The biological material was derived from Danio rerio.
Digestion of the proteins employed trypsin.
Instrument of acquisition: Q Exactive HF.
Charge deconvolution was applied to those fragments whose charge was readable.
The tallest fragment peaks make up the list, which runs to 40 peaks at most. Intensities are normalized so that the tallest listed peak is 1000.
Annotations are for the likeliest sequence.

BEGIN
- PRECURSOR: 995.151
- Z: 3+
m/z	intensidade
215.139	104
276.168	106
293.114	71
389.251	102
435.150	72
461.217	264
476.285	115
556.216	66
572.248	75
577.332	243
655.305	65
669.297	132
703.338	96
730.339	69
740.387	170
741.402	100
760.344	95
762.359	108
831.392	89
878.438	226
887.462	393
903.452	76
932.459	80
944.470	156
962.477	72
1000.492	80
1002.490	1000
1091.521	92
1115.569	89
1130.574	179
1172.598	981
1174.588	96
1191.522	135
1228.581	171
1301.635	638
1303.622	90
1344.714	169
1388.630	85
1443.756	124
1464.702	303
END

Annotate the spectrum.
276.17 [y2], 389.25 [y3], 476.29 [y4], 577.33 [y5], 740.39 [y6], 887.46 [y7], 1002.49 [y8], 1115.57 [y9], 1172.60 [y10], 1301.64 [y11], 1464.70 [y12], 215.14 [b2], 762.36 [b8], 962.48 [b10], 1091.52 [b11], 831.39 [b9-H2O], 944.47 [b10-H2O], 293.11 [internal-YE]

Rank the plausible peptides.
TLSSSSQASIEIDSLYEGIDFYTSITR (99%)

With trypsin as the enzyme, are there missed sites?
None present.

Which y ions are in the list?
y2, y3, y4, y5, y6, y7, y8, y9, y10, y11 and y12.

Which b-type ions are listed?
b2, b8, b10 and b11.